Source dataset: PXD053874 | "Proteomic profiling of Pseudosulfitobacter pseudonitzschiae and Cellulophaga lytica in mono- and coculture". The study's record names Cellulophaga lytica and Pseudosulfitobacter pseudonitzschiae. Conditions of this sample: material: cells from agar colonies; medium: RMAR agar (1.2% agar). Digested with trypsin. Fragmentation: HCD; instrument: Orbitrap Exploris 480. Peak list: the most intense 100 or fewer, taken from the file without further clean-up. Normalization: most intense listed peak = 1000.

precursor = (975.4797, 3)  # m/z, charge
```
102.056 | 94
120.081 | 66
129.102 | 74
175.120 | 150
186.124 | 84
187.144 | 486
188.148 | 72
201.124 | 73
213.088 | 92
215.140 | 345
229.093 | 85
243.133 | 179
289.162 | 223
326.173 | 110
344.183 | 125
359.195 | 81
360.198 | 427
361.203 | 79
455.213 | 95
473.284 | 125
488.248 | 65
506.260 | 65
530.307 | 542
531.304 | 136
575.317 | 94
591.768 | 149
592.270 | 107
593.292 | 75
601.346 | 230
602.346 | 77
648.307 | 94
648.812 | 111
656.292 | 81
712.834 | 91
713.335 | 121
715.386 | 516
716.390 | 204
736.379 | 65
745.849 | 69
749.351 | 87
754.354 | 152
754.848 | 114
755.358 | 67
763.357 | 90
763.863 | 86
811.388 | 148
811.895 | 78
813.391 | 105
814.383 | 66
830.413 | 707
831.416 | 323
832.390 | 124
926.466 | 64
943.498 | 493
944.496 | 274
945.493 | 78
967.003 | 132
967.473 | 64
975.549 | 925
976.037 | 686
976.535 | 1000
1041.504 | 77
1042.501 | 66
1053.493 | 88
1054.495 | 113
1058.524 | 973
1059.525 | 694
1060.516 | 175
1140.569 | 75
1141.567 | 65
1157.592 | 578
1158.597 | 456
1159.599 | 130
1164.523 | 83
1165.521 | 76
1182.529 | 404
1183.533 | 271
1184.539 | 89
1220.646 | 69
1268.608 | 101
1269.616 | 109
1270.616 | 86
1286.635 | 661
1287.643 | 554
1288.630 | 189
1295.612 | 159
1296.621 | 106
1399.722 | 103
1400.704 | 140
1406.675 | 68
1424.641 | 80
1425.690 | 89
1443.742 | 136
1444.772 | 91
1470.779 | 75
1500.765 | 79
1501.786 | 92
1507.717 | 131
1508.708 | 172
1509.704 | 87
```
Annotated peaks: 175.120 [y1 +R] | 289.162 [y2 +N] | 360.198 [y3 +A] | 473.284 [y4 +L] | 530.307 [y5 +G] | 601.346 [y6 +A] | 715.386 [y7 +N] | 830.413 [y8 +D] | 943.498 [y9 +L] | 1058.524 [y10 +D] | 1157.592 [y11 +V] | 1286.635 [y12 +E] | 1399.722 [y13 +I] | 1500.765 [y14 +T] | 215.140 [b2 +TI] | 359.195 [b4 +GS] | 506.260 [b5 +F] | 593.292 [b6 +S] | 1053.493 [b11] | 1182.529 [b12 +E] | 1295.612 [b13 +I] | 813.391 [y8-NH3] | 926.466 [y9-NH3] | 1041.504 [y10-NH3] | 1140.569 [y11-NH3] | 1269.616 [y12-NH3] | 488.248 [b5-H2O] | 749.351 [b8-H2O] | 1164.523 [b12-H2O] | 187.144 [a2] | 243.133 [EI internal] | 326.173 [IET-H2O internal] | 344.183 [IET internal] | 102.056 [Imm-E] | 120.081 [Imm-F] | 188.148 [a2 M+1] | 361.203 [y3 M+1] | 602.346 [y6 M+1] | 716.390 [y7 M+1] | 831.416 [y8 M+1] | 944.496 [y9 M+1] | 945.493 [y9 M+2] | 1042.501 [y10-NH3 M+1] | 1054.495 [b11 M+1] | 1059.525 [y10 M+1] | 1141.567 [y11-NH3 M+1] | 1158.597 [y11 M+1] | 1159.599 [y11 M+2] | 1165.521 [b12-H2O M+1] | 1183.533 [b12 M+1] | 1184.539 [b12 M+2] | 1270.616 [y12-NH3 M+1] | 1287.643 [y12 M+1] | 1296.621 [b13 M+1]
Possible peptides: {"TIGSFSSSTGQEIETIEVDLDNAGLANR": 0.99}
Mods: none; Formula: C122H198N34O49; Cleavages seen: 21 of 27; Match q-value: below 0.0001; Measured neutral mass: 2923.417 Da